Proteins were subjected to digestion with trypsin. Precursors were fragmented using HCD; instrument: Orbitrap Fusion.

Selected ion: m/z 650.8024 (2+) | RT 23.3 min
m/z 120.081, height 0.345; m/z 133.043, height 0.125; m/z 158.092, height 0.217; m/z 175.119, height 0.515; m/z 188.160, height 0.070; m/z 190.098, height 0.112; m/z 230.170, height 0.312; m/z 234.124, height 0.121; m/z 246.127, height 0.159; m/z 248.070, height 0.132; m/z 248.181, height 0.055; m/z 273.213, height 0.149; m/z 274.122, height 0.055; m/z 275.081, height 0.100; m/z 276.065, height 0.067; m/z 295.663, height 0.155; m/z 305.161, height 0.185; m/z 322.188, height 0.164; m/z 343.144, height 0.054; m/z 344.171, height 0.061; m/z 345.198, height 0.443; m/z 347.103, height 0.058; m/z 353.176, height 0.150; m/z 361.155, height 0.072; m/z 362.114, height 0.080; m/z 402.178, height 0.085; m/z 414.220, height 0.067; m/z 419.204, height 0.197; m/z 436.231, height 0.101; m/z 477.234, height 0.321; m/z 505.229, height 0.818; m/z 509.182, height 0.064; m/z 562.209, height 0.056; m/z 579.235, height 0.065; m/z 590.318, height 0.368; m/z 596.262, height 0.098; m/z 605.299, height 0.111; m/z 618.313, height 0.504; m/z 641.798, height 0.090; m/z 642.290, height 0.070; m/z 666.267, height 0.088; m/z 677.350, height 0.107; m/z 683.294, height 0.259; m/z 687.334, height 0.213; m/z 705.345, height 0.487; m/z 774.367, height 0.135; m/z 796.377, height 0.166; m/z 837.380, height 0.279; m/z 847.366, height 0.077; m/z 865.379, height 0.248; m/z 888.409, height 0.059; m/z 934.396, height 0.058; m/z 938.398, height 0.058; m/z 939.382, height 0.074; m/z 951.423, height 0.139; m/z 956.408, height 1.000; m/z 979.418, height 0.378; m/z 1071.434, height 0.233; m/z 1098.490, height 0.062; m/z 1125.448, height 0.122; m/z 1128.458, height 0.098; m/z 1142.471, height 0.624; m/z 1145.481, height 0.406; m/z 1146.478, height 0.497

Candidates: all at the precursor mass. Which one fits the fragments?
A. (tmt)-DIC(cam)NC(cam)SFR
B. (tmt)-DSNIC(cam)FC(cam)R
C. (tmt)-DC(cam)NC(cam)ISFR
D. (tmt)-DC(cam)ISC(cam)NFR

Candidate D. b and y ions matched to peaks: 7 for A, 3 for B, 7 for C and 13 for D.

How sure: 99%
Labelled peaks: 120.081 (imm F), 133.043 (imm C(cam)), 158.092 (y1-NH3), 175.119 (y1), 230.170 (tag ion), 246.127 (int(C(cam)I-CO)), 248.070 (int(SC(cam))), 274.122 (int(C(cam)I)), 275.081 (int(C(cam)N)), 305.161 (y2-NH3), 322.188 (y2), 343.144 (int(C(cam)IS-H2O)), 345.198 (b1), 361.155 (int(C(cam)IS)), 362.114 (int(SC(cam)N)), 419.204 (y3-NH3), 436.231 (y3), 477.234 (a2), 505.229 (b2), 509.182 (int(SC(cam)NF)), 579.235 (y4-NH3), 590.318 (a3), 596.262 (y4), 618.313 (b3), 641.798 (precursor-H2O++), 642.290 (precursor-NH3++), 666.267 (y5-NH3), 677.350 (a4), 683.294 (y5), 687.334 (b4-H2O), 705.345 (b4), 796.377 (y6), 837.380 (a5), 847.366 (b5-H2O), 865.379 (b5), 938.398 (y7-H2O), 939.382 (y7-NH3), 951.423 (a6), 956.408 (y7), 979.418 (b6)